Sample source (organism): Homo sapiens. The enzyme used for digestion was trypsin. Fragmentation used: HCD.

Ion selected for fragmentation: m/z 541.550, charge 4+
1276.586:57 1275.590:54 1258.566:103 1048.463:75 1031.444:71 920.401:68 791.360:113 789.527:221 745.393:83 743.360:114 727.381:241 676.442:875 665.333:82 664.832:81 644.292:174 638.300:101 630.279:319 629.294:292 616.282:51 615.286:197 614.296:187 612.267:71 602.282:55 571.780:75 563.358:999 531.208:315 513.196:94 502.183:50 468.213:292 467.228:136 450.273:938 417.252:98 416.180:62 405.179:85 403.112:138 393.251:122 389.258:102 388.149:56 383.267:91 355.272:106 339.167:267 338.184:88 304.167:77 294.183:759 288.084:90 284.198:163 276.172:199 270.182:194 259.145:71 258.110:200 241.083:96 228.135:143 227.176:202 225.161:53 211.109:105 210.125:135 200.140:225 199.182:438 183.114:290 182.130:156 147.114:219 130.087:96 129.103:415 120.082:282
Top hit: QVQEFLKDGDDVIIIGVFK
Confidence: confident
Mods: none
Molecular formula: C100H159N23O30
Explained intensity: 79%
Backbone bonds with an ion: 10 of 18
Source protein: Protein disulfide-isomerase A4 (PDIA4, P13667)
Neutral mass: 2162.171 Da
Residues whose order the peaks leave open: Q1-V2, Q3-L6, K7-D11
What each peak is:
* 120.082 = imm F
* 129.103 = y1-18
* 130.087 = y1-17
* 147.114 = y1
* 199.182 = II-28 internal
* 200.140 = a2
* 210.125 = b2-18
* 211.109 = b2-17
* 227.176 = II internal
* 228.135 = b2
* 258.110 = QE internal
* 270.182 = IGV internal
* 276.172 = y2-18
* 284.198 = IIG internal
* 288.084 = DGD internal
* 294.183 = y2
* 304.167 = GVF internal
* 338.184 = b3-18
* 339.167 = b3-17
* 383.267 = IIGV internal
* 389.258 = FLK internal
* 393.251 = y3
* 403.112 = DGDD internal
* 405.179 = QEF internal
* 416.180 = KDGD internal
* 417.252 = IGVF internal
* 450.273 = y4
* 467.228 = b4-18
* 468.213 = b4-17
* 563.358 = y5
* 571.780 = b10-18^2
* 614.296 = b5-18
* 615.286 = b5-17
* 629.294 = b11-18^2
* 638.300 = b11^2
* 676.442 = y6
* 727.381 = b6-18
* 745.393 = b6
* 789.527 = y7
* 1258.566 = b11-17
* 1275.590 = b11
* 1276.586 = b11 M+1